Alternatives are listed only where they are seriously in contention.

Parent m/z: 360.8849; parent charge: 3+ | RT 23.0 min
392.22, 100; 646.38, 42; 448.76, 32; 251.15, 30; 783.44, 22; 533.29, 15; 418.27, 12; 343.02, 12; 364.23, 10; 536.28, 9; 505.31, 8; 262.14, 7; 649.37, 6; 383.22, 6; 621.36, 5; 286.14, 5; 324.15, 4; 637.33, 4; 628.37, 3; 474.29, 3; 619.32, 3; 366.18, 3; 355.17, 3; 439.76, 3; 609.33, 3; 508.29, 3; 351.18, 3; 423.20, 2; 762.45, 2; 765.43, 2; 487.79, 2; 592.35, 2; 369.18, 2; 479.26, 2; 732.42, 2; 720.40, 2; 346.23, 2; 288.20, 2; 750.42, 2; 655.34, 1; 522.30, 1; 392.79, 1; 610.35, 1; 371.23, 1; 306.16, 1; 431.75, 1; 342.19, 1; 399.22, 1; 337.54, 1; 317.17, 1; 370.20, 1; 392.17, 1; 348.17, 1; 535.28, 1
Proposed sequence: ALIHLDGLTK, confident
Theoretical neutral mass: 1079.6339 Da
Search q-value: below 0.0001
Protein: ABC transporter, ATP-binding protein (MXAN_7145, Q1CWG5)
Protein positions: 13-22
Organism: Myxococcus xanthus
Residues whose order the peaks leave open: L8-K10
Explained peaks:
m/z 251.15: internal-IH
m/z 286.14: internal-LDG
m/z 364.23: internal-LIH
m/z 366.18: internal-HLD
m/z 383.22: y7-18^2+
m/z 392.22: y7^2+
m/z 399.22: internal-LDGL
m/z 418.27: y4
m/z 423.20: internal-HLDG
m/z 439.76: y8-18^2+
m/z 448.76: y8^2+
m/z 479.26: internal-IHLD
m/z 505.31: y9^2+
m/z 533.29: y5
m/z 628.37: y6-18
m/z 646.38: y6
m/z 720.40: b7
m/z 765.43: y7-18
m/z 783.44: y7

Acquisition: The sample was sourced from Myxococcus xanthus DK 1622. Sample details: strain: DK1622 background; material: cells. Protease: trypsin. Instrument: Orbitrap Exploris 480 (fragmentation by HCD).